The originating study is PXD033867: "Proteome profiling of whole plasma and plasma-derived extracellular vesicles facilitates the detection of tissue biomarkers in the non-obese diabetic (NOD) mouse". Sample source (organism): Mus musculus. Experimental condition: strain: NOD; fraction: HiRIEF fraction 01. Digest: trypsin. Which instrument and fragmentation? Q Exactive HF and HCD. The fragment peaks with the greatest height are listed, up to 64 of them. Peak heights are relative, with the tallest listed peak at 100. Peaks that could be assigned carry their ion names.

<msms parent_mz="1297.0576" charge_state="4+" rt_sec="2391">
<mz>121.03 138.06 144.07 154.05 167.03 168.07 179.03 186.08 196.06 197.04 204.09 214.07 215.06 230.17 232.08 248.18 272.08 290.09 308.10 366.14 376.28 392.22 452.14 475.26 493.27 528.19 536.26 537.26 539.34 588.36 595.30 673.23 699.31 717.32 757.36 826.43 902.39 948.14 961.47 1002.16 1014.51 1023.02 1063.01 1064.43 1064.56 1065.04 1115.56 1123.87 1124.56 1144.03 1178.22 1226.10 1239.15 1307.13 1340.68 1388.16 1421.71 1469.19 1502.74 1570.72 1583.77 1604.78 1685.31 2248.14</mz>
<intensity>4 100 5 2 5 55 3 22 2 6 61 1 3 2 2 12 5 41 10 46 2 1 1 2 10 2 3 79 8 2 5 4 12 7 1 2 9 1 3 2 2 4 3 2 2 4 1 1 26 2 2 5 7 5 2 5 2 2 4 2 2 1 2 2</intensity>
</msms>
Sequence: not identified